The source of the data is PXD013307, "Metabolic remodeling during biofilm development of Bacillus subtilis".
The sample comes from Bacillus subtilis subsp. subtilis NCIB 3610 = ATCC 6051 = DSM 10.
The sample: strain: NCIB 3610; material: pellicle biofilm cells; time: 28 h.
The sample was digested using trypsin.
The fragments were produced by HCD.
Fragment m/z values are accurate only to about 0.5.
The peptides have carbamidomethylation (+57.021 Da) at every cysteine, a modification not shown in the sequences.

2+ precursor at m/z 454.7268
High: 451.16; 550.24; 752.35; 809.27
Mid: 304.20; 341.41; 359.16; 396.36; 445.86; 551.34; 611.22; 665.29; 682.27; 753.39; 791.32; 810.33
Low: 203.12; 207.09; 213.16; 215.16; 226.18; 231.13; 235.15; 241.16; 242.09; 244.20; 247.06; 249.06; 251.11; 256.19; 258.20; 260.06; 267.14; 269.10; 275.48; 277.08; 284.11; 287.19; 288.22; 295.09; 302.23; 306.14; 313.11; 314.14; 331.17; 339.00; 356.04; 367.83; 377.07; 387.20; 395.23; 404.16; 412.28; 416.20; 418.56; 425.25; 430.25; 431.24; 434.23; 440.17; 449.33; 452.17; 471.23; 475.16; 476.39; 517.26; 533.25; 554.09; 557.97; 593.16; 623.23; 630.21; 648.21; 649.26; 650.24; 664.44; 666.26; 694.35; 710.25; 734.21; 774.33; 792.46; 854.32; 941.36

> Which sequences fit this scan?
VGSDVFER (0.99)

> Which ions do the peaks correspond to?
{"b3": 244.20, "y2-NH3": 287.19, "y2": 304.20, "a4": 331.17, "b4": 359.16, "y7-H2O^2": 396.36, "a5": 430.25, "y3-NH3": 434.23, "p-H2O^2": 445.86, "y3": 451.16, "y3 isotope": 452.17, "y4": 550.24, "y4 isotope": 551.34, "y5": 665.29, "y5 isotope": 666.26, "y6": 752.35, "y6 isotope": 753.39, "y7-H2O": 791.32, "y7-H2O isotope": 792.46, "y7": 809.27, "y7 isotope": 810.33}

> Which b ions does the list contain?
b3 and b4.

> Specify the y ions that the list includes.
y2, y3, y4, y5, y6 and y7.

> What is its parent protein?
Aspartokinase 1 (dapG, Q04795), residues 253 to 260; it is shared, with other genes numbering 1.